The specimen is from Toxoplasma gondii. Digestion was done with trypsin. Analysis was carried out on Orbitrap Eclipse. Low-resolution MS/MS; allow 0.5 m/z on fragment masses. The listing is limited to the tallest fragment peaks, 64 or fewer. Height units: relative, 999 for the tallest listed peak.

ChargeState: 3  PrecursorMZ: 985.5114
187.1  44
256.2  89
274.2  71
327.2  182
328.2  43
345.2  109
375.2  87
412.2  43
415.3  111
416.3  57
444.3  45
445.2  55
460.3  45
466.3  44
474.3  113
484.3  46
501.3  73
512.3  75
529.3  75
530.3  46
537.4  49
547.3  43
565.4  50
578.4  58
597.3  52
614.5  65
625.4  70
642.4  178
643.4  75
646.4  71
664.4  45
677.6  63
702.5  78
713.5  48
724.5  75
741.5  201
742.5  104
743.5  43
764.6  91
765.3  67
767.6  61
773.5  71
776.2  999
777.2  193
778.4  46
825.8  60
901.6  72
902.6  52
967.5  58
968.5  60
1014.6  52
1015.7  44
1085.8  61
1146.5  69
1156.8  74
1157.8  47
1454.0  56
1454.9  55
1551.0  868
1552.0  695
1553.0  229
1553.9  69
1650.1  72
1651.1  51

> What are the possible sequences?
DASAVGYPAVM(ox)NLVPPSIAALQAGHVFSR (very strong, 99%)

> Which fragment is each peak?
702.5 = y(6); 773.5 = y(7); 901.6 = y(8); 1014.6 = y(9); 1085.8 = y(10); 1156.8 = y(11); 1454.0 = y(14); 1551.0 = y(15); 776.2 = y(15)^2; 1650.1 = y(16); 825.8 = y(16)^2; 764.6 = y(22)^3; 187.1 = b(2); 274.2 = b(3); 345.2 = b(4); 444.3 = b(5); 501.3 = b(6); 664.4 = b(7); 256.2 = b(3)-H2O; 327.2 = b(4)-H2O; 646.4 = b(7)-H2O; 902.6 = y(8) M+1; 1157.8 = y(11) M+1; 1454.9 = y(14) M+1; 1552.0 = y(15) M+1; 1651.1 = y(16) M+1